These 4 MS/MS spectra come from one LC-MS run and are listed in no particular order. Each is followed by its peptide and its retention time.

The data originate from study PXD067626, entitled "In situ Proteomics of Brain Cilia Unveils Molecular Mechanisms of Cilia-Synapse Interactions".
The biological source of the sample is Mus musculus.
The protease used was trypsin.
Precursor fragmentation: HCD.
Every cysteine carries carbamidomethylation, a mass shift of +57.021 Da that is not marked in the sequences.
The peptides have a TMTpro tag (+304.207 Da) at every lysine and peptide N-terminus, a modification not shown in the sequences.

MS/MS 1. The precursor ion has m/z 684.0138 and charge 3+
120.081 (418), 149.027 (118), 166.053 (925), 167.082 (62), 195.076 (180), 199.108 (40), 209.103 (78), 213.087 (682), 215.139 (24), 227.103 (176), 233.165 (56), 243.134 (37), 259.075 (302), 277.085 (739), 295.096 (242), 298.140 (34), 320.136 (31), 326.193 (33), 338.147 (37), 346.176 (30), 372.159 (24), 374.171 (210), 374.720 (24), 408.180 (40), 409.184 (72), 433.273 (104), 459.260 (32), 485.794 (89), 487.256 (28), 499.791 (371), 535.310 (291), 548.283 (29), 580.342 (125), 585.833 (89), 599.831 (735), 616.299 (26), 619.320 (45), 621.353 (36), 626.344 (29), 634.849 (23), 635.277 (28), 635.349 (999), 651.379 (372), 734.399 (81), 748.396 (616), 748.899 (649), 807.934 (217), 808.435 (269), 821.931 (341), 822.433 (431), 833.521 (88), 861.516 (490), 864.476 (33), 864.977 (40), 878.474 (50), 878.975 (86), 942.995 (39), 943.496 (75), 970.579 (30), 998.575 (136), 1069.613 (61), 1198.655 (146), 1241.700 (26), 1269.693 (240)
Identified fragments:
imm F 120.081
y1 166.053
PE-CO internal 199.108
HA internal 209.103
IE-CO internal 215.139
PE internal 227.103
IE internal 243.134
y2-H2O 277.085
y2 295.096
EAP internal 298.140
HAE-H2O internal 320.136
HAE internal 338.147
PEF internal 374.171
y3 408.180
HAEA internal 409.184
b1 433.273
PEFI internal 487.256
b6++ 499.791
b7++ 535.310
PIHAE internal 548.283
b2 580.342
b8++ 599.831
PEFIE internal 616.299
PIHAEA internal 619.320
b9-H2O++ 626.344
b9++ 635.349
b3 651.379
b11++ 748.396
b11++ 13C 748.899
b12++ 821.931
b12++ 13C 822.433
a5 833.521
b5 861.516
b13++ 878.474
b13++ 13C 878.975
b14++ 942.995
b14++ 13C 943.496
a6 970.579
b6 998.575
b7 1069.613
b8 1198.655
a9 1241.700
b9 1269.693
Call: QFAPIHAEAPEFIEM(+15.99)
Probability correct: 99%
Alternatives: n/a
Elution time: 71.9 minutes

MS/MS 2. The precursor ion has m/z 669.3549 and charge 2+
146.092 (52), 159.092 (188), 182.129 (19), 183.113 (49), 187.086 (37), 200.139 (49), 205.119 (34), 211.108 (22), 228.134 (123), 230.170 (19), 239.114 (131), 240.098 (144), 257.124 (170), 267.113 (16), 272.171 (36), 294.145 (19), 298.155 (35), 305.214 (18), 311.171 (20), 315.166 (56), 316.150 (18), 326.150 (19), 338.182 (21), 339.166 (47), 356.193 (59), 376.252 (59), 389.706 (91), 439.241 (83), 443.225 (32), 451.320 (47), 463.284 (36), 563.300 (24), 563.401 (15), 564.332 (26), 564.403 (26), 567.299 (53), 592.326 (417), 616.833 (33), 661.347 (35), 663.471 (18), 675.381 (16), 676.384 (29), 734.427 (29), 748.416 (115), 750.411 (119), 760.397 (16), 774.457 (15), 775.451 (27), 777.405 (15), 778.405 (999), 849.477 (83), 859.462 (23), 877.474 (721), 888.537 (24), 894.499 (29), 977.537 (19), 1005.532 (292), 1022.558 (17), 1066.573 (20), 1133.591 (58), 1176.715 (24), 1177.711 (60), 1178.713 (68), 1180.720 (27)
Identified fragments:
imm W 159.092
VQ-CO internal 200.139
y2 205.119
VQ internal 228.134
QQ internal 257.124
whole tag 305.214
y3-H2O 315.166
y3-NH3 316.150
VQQ internal 356.193
b1 376.252
y4-H2O 443.225
b2 463.284
a3 564.332
b3 592.326
a4 750.411
b4-H2O 760.397
b4 778.405
a5 849.477
b5-H2O 859.462
b5 877.474
a6 977.537
b6 1005.532
b7 1133.591
Call: ASEWVQQVS
Probability correct: 99%
Alternatives: n/a
Elution time: 51.7 minutes

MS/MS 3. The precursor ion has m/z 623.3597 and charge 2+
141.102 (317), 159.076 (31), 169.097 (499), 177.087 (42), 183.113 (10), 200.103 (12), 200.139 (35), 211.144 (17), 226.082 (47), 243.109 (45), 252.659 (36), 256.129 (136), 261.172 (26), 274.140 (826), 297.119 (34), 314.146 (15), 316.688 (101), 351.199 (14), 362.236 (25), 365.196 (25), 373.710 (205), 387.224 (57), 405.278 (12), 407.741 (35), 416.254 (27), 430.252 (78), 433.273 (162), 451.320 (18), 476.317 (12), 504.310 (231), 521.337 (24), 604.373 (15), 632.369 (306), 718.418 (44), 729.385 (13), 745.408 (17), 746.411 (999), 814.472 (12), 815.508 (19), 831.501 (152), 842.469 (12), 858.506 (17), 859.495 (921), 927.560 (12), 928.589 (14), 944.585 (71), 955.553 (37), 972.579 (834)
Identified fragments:
PA-CO internal 141.102
y2-H2O 159.076
PA internal 169.097
y2 177.087
AQ internal 200.103
IP internal 211.144
QN internal 243.109
y3-H2O 256.129
y3 274.140
AQN internal 314.146
b1 362.236
y4 387.224
a2 405.278
b2 433.273
a3 476.317
b3 504.310
a4 604.373
b4 632.369
a5 718.418
b5-NH3 729.385
b5 746.411
a6 831.501
b6-NH3 842.469
b6 859.495
a7 944.585
b7-NH3 955.553
b7 972.579
Call: GAAQNIIPAS
Probability correct: 99%
Alternatives: n/a
Elution time: 43.3 minutes

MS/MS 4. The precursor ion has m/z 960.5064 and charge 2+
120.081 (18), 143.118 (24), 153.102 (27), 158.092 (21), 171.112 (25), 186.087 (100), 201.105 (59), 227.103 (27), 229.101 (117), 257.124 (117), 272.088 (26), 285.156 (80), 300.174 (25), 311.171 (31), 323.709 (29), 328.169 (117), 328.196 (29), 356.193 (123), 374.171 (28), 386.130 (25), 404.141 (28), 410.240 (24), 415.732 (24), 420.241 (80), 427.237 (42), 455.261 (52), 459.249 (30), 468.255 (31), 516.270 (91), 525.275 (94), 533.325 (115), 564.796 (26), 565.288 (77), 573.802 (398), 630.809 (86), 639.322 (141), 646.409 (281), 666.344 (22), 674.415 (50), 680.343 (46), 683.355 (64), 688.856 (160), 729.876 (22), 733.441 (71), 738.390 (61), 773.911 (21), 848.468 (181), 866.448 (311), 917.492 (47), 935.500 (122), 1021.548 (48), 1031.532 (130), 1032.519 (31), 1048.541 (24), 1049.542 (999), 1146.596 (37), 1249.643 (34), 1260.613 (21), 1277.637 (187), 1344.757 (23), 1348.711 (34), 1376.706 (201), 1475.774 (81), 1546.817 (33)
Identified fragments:
AN-CO internal 158.092
y2-H2O 171.112
AN internal 186.087
PM-CO internal 201.105
PM internal 229.101
ANA internal 257.124
VAN internal 285.156
PMV internal 328.169
y4-H2O 356.193
SDSN internal 404.141
b1 420.241
PMVV internal 427.237
b2 533.325
b3 646.409
b4 733.441
b5 848.468
b6-H2O 917.492
b6 935.500
a7 1021.548
b7-H2O 1031.532
b7-NH3 1032.519
b7 1049.542
b8 1146.596
a9 1249.643
b9-NH3 1260.613
b9 1277.637
a10 1348.711
b10 1376.706
b11 1475.774
b12 1546.817
Call: DLISDSNPMVVANAVA
Probability correct: 99%
Alternatives: n/a
Elution time: 76.7 minutes